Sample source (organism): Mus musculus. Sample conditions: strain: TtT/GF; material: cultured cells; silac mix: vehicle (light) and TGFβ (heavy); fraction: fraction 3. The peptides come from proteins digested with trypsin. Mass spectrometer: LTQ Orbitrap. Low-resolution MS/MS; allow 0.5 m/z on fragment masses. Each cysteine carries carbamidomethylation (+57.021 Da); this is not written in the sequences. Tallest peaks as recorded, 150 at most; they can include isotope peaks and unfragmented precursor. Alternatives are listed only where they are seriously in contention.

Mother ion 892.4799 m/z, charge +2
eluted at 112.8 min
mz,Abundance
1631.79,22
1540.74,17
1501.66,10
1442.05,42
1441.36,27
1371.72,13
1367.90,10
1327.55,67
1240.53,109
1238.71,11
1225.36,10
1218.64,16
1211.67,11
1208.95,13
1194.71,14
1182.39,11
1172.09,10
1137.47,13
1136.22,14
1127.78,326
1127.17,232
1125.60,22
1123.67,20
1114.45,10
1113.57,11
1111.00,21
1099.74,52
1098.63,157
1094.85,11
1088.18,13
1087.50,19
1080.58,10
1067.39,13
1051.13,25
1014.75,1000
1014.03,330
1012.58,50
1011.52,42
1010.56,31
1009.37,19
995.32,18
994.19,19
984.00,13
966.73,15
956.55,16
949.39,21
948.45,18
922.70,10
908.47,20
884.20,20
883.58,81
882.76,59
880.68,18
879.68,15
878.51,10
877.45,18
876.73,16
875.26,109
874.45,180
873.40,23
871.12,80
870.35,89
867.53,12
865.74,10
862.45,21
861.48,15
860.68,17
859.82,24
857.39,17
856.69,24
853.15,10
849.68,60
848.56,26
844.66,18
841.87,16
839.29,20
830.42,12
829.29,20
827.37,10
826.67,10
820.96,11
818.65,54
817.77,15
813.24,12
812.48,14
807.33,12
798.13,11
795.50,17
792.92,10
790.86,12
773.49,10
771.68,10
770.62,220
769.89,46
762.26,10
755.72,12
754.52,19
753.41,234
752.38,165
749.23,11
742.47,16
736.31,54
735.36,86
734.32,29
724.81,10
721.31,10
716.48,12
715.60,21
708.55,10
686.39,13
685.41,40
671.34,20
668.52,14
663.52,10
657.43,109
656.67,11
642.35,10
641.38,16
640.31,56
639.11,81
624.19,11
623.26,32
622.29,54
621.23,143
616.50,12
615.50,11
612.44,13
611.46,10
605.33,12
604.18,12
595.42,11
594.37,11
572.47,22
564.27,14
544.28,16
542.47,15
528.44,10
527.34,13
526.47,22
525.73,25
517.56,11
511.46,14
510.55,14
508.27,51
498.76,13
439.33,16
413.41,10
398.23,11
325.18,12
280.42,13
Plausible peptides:
1. ENVNSLLPVFEEFLK[Label:13C(6)] | 99%
Theoretical neutral mass: 1782.9499 Da
Error: -2.6 ppm
Explained intensity: 41%
Backbone bonds with an ion: 7 of 14
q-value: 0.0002
Protein: Stalled ribosome sensor GCN1 (Gcn1, E9PVA8)
Measured neutral mass: 1782.945 Da
Peak assignments:
mz,ion
526.47,b5-H2O
621.23,y10(2+)
657.43,b6
671.34,y5
752.38,b7-H2O
753.41,b7-NH3
754.52,b7-NH3 isotope
770.62,b7
771.68,b7 isotope
818.65,y6
849.68,b8-H2O
883.58,precursor-H2O(2+)
1014.75,y8
1127.78,y9
1442.05,y12
1631.79,b14